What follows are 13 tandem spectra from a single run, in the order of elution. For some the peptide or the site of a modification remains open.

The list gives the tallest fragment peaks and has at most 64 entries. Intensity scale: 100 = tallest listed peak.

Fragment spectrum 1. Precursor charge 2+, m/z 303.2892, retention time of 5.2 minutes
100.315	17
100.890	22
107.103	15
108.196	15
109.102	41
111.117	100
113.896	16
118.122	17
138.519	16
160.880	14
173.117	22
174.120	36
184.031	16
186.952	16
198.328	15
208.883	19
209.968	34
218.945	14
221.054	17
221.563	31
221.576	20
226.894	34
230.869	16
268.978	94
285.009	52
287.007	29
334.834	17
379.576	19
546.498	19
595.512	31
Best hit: none found

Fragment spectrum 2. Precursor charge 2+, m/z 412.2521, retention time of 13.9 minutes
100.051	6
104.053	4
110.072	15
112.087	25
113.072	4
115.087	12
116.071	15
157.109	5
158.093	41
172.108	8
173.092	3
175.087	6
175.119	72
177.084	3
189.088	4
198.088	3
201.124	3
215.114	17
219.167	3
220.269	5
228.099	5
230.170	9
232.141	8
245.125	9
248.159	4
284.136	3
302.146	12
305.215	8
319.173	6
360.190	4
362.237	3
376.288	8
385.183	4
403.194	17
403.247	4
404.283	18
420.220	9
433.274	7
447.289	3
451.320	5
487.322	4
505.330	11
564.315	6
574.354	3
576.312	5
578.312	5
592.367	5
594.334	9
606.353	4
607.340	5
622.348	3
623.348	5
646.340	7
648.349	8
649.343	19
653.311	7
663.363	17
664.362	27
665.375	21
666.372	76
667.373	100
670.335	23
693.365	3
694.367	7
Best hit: unknown

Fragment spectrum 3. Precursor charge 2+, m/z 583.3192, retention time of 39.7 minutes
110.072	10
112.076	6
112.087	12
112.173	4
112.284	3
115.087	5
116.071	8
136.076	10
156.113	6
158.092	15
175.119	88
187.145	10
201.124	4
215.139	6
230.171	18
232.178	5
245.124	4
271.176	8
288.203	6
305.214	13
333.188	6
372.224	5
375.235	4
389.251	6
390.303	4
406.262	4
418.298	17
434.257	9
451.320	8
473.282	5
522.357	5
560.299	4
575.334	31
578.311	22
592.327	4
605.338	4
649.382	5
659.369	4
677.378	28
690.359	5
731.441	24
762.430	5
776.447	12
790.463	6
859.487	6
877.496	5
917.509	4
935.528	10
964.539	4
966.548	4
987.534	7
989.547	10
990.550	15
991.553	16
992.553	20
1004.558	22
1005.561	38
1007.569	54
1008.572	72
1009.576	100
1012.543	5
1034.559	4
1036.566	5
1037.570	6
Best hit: none found

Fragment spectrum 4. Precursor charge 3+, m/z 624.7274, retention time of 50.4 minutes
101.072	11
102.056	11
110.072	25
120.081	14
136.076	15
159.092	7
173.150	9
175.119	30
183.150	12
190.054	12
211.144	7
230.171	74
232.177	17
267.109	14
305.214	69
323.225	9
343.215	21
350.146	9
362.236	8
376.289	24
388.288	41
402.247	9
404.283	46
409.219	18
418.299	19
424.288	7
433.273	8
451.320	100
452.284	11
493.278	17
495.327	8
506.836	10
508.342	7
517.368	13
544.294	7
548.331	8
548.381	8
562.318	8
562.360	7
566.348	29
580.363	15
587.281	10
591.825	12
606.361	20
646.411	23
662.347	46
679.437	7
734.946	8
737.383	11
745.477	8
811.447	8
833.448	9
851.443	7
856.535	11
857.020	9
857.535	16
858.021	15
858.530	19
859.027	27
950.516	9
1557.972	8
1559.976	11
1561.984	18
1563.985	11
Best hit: [TMTpro]-VLEVDK[TMTpro]EK[TMTpro] - 0.95
Peak identities: 451.32 = y1 | 580.36 = y2 | 506.84 = y3(2+) | 734.95 = y7(2+) | 404.28 = b1 | 517.37 = b2 | 646.41 = b3 | 745.48 = b4 | 376.29 = a1 | 102.06 = imm. E | 305.21 = tag ion

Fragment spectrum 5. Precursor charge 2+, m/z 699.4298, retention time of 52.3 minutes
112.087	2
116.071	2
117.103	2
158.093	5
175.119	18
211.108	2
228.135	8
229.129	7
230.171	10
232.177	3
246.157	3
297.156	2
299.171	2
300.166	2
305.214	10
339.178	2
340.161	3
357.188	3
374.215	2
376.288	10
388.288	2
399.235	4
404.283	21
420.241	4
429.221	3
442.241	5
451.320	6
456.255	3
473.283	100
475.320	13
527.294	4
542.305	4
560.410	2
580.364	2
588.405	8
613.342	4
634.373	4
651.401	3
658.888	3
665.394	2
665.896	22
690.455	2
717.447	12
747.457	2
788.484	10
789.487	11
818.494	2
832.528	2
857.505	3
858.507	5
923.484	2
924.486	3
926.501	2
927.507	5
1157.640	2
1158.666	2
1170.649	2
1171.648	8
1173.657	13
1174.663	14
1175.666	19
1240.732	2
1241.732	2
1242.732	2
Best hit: [TMTpro]-DLTIAEK[TMTpro] - 0.65
Peak identities: 451.32 = y1 | 580.36 = y2 | 651.40 = y3 | 420.24 = b1 | 634.37 = b3 | 747.46 = b4 | 818.49 = b5 | 305.21 = tag ion

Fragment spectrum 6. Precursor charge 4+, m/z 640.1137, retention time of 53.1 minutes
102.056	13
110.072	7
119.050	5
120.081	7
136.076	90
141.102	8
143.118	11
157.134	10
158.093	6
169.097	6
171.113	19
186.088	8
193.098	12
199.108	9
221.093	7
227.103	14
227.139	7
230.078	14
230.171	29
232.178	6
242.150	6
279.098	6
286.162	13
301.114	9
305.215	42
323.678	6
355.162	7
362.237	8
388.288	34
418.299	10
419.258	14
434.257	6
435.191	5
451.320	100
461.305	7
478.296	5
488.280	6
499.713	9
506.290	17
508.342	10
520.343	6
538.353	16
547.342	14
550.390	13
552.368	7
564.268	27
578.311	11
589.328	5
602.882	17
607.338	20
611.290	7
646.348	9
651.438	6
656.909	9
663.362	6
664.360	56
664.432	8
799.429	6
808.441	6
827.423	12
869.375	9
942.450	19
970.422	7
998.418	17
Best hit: [TMTpro]-IEPQK[TMTpro]PEPEFDSTK[TMTpro] - 0.70
Peak identities: 451.32 = y1 | 552.37 = y2 | 418.30 = b1 | 547.34 = b2 | 602.88 = b5(2+) | 102.06 = imm. E | 120.08 = imm. F | 305.22 = tag ion

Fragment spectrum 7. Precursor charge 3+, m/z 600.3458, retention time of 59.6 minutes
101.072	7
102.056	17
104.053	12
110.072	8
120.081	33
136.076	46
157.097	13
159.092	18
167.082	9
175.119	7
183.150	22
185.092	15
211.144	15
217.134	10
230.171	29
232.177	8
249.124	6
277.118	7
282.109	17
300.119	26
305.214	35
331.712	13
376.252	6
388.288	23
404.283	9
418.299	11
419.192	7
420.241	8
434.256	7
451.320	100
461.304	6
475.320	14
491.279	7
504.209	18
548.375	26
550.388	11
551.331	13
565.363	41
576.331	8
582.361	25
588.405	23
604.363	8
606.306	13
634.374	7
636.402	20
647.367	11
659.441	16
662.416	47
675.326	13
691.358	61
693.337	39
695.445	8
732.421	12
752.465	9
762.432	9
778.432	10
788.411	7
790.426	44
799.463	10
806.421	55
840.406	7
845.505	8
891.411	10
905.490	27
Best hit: [TMTpro]-VGDDVPLYANK[TMTpro] - 0.99
Peak identities: 451.32 = y1 | 565.36 = y2 | 636.40 = y3 | 799.46 = y4 | 404.28 = b1 | 461.30 = b2 | 576.33 = b3 | 691.36 = b4 | 790.43 = b5 | 762.43 = a5 | 136.08 = imm. Y | 305.21 = tag ion

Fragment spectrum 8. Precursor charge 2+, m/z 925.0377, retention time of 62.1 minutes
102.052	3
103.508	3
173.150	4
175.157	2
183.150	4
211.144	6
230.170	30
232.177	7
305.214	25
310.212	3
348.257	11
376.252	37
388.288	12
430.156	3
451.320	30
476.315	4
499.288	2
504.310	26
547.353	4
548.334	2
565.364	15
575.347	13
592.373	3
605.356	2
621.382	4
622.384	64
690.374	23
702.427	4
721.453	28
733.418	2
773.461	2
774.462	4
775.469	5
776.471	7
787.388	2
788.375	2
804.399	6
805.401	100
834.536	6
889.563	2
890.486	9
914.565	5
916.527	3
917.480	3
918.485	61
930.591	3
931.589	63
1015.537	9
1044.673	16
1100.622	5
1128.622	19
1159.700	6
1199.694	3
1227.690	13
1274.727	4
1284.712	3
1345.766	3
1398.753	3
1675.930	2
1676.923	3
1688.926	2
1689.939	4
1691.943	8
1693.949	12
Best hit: [TMTpro]-AQADDLPLVGNK[TMTpro] - 0.99
Peak identities: 451.32 = y1 | 565.36 = y2 | 622.38 = y3 | 721.45 = y4 | 834.54 = y5 | 931.59 = y6 | 1044.67 = y7 | 1159.70 = y8 | 1274.73 = y9 | 1345.77 = y10 | 376.25 = b1 | 504.31 = b2 | 575.35 = b3 | 690.37 = b4 | 805.40 = b5 | 918.49 = b6 | 1015.54 = b7 | 1128.62 = b8 | 1227.69 = b9 | 1284.71 = b10 | 1398.75 = b11 | 548.33 = y2-NH3 | 605.36 = y3-NH3 | 914.57 = y6-NH3 | 787.39 = b5-H2O | 788.38 = b5-NH3 | 348.26 = a1 | 476.32 = a2 | 547.35 = a3 | 890.49 = a6 | 1100.62 = a8 | 1199.69 = a9 | 916.53 = prec-NH3(2+) | 183.15 = internal-LP-CO | 211.14 = internal-LP | 310.21 = internal-PLV | 430.16 = internal-QADD | 305.21 = tag ion

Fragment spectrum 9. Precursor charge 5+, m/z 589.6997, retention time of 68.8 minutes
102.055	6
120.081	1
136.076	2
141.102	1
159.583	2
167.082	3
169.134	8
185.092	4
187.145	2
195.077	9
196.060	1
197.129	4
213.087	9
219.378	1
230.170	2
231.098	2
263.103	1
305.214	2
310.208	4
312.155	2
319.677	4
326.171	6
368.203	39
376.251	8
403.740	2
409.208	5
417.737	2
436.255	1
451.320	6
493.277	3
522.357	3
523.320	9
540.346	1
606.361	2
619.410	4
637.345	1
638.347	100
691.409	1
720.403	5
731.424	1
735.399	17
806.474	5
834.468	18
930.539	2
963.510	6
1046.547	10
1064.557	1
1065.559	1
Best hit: [TMTpro]-MGINPIM[Oxidation]M[Oxidation]SAGELESGNAGEPAK[TMTpro] - 0.90
Peak identities: 451.32 = y1 | 522.36 = y2 | 619.41 = y3 | 310.21 = y3(2+) | 436.26 = b1 | 493.28 = b2 | 606.36 = b3 | 720.40 = b4 | 930.54 = b6 | 731.42 = y4-NH3 | 102.06 = imm. E | 305.21 = tag ion

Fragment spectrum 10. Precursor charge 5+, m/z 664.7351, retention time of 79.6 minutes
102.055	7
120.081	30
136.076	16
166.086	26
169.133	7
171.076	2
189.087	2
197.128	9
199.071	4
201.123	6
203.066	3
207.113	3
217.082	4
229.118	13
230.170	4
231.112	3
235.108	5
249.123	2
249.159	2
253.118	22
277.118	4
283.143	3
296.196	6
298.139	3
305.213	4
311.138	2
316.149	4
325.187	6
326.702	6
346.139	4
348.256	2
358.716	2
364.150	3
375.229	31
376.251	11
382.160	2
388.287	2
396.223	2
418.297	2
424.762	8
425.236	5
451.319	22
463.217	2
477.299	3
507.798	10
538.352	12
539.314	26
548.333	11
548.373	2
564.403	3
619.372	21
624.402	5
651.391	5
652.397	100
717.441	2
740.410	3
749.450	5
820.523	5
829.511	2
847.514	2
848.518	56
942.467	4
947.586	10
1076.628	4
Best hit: [TMTpro]-ATAAPLNAAYTAEEFEFYLSDSDSK[TMTpro] - 0.90
Peak identities: 451.32 = y1 | 538.35 = y2 | 740.41 = y4 | 942.47 = y6 | 376.25 = b1 | 477.30 = b2 | 548.33 = b3 | 619.37 = b4 | 829.51 = b6 | 348.26 = a1 | 298.14 = internal-LSD-H2O | 316.15 = internal-LSD | 325.19 = internal-PLN | 396.22 = internal-APLN | 102.06 = imm. E | 120.08 = imm. F | 136.08 = imm. Y | 305.21 = tag ion

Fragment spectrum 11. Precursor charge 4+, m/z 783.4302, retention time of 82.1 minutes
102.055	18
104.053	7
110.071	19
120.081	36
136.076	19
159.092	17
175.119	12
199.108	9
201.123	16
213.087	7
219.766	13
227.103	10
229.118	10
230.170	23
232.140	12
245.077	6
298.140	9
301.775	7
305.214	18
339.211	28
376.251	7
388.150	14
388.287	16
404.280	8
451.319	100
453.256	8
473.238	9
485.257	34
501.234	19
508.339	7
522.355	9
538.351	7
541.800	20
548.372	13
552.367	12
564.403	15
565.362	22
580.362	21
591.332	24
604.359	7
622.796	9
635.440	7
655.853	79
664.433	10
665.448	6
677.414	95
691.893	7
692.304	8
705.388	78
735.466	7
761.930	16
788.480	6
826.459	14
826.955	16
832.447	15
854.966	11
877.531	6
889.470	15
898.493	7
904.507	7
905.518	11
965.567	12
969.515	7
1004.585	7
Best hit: unassigned

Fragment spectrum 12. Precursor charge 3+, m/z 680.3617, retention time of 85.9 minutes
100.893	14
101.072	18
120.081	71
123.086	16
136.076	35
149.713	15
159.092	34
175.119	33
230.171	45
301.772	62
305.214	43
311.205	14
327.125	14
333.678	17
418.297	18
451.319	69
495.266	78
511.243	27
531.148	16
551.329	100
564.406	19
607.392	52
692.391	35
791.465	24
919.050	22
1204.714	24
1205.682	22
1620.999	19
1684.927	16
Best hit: none found

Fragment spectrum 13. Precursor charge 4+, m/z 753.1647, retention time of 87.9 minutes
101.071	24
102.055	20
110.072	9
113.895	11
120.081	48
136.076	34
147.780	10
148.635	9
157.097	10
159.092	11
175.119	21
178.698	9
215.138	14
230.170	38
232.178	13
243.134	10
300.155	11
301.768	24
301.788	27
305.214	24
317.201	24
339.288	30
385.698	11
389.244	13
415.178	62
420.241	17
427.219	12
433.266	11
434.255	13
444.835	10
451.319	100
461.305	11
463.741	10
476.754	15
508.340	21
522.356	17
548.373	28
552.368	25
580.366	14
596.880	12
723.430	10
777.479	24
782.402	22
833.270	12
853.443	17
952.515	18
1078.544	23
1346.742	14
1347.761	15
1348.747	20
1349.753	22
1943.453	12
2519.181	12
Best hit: [TMTpro]-QYADAVIEVLPTTLIPDDNEGK[TMTpro] - 0.90
Peak identities: 451.32 = y1 | 508.34 = y2 | 1078.54 = y7 | 433.27 = b1 | 782.40 = b4 | 853.44 = b5 | 952.52 = b6 | 300.16 = internal-PTT | 101.07 = imm. Q | 102.06 = imm. E | 136.08 = imm. Y | 305.21 = tag ion

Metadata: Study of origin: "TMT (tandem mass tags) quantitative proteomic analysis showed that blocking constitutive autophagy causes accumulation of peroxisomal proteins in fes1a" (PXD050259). Material from Arabidopsis thaliana was analysed. The study asks how autophagy contributes to acquired thermotolerance in Arabidopsis lacking the HSP70 co-chaperone FES1a. atg7 and atg7 fes1a seedlings were heat-acclimated, exposed to lethal heat stress and allowed to recover for 24 h, with unstressed seedlings as controls, in three biological replicates. Proteomes were compared by TMT quantitative proteomics. Conditions of this sample: material: seedlings; medium: MS solid medium. The digesting enzyme was trypsin. Instrument: Q Exactive HF, HCD.